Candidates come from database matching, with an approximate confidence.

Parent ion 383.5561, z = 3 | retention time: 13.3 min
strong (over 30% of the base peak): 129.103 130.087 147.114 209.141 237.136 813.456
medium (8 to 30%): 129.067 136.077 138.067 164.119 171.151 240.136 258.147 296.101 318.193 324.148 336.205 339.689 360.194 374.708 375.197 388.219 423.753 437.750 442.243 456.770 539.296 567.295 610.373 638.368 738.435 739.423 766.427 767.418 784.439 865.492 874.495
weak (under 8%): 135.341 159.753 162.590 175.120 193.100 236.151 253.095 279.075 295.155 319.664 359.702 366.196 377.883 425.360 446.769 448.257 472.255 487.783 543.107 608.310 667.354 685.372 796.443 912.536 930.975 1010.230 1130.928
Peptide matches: {"HVVGERPVQK": 0.99}
Formula: C50H85N17O14 | Precursor mass error: +0.2 ppm | Intensity explained: 57% | Backbone bonds with an ion: 6 of 9 | Protein's organism: Trichoplusia ni | Residues whose order the peaks leave open: H1-V2, G4-R6
Identified fragments:
a2	209.141
y1-18	129.103
b2	237.136
y1-17	130.087
y1	147.114
y7	813.456
b8^2	437.750
y5-17	610.373
y6-18	738.435
b6^2	339.689
y8^2	456.770
y2-17	258.147
int(VGER)	442.243
b3-18	318.193
b3	336.205
b7^2	388.219
b8	874.495
parent-17^3	377.883
y7-17	796.443
y4^2	236.151
y8-17^2	448.257
y8	912.536

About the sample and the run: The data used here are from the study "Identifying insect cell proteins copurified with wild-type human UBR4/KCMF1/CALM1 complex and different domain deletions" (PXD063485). Material from Trichoplusia ni was analysed. Conditions of this sample: strain: High Five cells; material: purified recombinant human UBR4/KCMF1/CALM1 complex with copurified insect proteins; extract: HisTrap affinity and size-exclusion purification. Protease: trypsin. Mass spectrometer: Orbitrap Exploris 480. Fragmentation method: HCD.